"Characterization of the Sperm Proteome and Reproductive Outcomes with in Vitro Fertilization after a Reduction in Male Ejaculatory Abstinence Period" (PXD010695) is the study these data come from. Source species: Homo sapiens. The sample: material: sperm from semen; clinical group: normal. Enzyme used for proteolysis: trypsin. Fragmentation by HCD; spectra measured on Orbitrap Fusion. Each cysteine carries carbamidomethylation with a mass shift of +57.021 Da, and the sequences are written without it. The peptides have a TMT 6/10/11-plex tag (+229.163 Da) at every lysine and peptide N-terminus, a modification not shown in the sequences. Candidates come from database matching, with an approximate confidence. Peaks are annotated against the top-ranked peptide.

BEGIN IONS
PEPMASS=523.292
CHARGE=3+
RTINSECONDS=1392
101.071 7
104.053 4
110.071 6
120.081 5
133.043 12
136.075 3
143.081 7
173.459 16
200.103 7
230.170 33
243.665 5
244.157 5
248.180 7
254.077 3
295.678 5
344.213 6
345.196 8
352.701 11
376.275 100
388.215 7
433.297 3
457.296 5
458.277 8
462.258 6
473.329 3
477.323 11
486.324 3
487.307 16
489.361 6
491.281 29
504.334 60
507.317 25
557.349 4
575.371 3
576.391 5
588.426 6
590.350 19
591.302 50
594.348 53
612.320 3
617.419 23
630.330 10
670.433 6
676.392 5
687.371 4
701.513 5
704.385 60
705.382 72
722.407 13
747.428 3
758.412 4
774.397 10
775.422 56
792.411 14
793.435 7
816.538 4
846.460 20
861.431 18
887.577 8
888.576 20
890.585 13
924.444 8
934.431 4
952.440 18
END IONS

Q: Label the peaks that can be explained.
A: 376.275: y1 | 507.317: y2 | 594.348: y3 | 722.407: y4 | 462.258: b2 | 591.302: b3 | 704.385: b4 | 775.422: b5 | 846.460: b6 | 705.382: y4-NH3 | 352.701: y4-H2O++ | 676.392: a4 | 747.428: a5 | 143.081: int(AA) | 200.103: int(AQ) | 101.071: imm. Q | 104.053: imm. M | 230.170: whole tag

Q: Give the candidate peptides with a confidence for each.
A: TMELAAQSMK - very strong

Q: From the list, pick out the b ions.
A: b2, b3, b4, b5 and b6.

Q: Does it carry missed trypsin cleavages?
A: Zero missed sites.

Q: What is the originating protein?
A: Charged multivesicular body protein 4a (CHMP4A, Q9BY43), residues 105 to 114.